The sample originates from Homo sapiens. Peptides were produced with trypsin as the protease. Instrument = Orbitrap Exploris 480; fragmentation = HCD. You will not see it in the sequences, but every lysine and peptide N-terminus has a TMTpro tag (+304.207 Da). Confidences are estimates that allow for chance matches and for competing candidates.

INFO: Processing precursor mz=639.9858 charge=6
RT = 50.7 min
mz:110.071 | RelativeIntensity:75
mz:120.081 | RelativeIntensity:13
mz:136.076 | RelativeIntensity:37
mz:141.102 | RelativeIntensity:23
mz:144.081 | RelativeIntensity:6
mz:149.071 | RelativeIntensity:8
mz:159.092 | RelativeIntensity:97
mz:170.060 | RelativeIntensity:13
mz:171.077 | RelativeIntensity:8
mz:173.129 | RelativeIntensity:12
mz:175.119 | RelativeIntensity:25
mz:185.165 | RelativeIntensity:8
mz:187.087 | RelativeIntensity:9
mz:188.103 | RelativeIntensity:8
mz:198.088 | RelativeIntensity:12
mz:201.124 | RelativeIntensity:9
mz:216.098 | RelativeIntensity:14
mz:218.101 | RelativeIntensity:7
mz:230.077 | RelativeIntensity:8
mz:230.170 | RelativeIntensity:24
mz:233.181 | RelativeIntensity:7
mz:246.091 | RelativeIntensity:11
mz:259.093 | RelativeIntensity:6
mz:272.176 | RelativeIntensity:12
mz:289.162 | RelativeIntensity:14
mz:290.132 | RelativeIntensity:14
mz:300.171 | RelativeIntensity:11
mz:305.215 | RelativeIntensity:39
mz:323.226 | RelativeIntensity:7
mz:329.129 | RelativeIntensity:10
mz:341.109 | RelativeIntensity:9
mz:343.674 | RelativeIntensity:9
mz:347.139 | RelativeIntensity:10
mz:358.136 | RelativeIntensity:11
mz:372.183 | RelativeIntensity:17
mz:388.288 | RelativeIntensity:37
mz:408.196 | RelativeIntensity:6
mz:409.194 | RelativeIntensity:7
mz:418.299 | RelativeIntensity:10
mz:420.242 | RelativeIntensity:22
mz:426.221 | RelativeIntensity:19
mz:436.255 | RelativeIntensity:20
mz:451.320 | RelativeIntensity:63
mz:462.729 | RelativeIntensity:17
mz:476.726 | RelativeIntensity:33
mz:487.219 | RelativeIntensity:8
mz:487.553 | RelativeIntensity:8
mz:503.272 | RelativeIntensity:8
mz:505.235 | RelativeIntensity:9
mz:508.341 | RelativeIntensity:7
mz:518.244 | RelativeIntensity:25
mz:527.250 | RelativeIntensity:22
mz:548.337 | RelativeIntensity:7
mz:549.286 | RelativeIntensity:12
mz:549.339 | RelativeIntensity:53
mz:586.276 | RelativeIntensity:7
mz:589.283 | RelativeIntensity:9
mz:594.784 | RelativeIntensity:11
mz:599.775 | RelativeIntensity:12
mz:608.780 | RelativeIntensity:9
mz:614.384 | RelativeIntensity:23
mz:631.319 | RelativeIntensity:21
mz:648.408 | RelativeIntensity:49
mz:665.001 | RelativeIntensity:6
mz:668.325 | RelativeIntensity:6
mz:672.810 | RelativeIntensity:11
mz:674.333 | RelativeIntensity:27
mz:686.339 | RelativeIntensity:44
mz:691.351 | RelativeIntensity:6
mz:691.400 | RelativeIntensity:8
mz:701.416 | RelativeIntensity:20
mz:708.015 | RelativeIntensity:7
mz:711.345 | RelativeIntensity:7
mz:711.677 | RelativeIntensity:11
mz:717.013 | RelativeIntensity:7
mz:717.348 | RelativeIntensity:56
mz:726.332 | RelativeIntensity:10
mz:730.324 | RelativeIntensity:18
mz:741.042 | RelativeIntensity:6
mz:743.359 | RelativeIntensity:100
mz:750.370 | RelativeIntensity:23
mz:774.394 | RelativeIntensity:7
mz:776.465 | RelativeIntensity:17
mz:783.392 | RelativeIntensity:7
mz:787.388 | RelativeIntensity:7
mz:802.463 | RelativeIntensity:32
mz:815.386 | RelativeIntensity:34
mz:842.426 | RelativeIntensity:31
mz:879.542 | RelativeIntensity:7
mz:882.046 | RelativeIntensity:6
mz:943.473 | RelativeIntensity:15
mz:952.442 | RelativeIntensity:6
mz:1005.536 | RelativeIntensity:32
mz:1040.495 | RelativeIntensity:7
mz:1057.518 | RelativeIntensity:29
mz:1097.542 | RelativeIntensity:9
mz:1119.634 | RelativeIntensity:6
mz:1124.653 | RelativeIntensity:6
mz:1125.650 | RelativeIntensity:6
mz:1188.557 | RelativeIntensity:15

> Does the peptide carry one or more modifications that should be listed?
Negative.

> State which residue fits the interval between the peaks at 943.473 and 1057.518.
Gap: 114.045 | Match: asparagine (N) | Residue mass: 114.043

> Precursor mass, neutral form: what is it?
3833.871 Da [(m/z − 1.00728) × 6].

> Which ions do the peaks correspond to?
175.119: y1
289.162: y2
426.221: y3
589.283: y4
743.359: y6
372.183: y6++
842.426: y7
943.473: y8
1057.518: y9
1188.557: y10
594.784: y10++
420.242: b1
549.286: b2
686.339: b3
343.674: b3++
815.386: b4
408.196: b4++
952.442: b5
476.726: b5++
527.250: b6++
608.780: b7++
672.810: b8++
730.324: b9++
487.219: b9+++
631.319: b10+++
674.333: b11+++
717.348: b12+++
750.370: b13+++
783.392: b14+++
409.194: y3-NH3
726.332: y6-NH3
1040.495: y9-NH3
518.244: b6-H2O++
599.775: b7-H2O++
787.388: a4
173.129: internal TV-CO
188.103: internal NT-CO
198.088: internal NT-H2O
201.124: internal TV
216.098: internal NT
246.091: internal MN
259.093: internal EE
272.176: internal LW-CO
300.171: internal LW
329.129: internal MNT-H2O
347.139: internal MNT
548.337: internal DK
691.400: internal KEE
110.071: immonium H
136.076: immonium Y
159.092: immonium W
305.215: cleaved tag
487.553: b9+++ isotope

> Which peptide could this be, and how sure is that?
DEHEHTYQDKEEVVLWMNTVGPYHNR
Estimated probability: 99%

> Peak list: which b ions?
b1, b2, b3, b4, b5, b6, b7, b8, b9, b10, b11, b12, b13 and b14.

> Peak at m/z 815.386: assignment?
m/z 815.386 is b4: the first 4 residues (DEHE), charge 1+.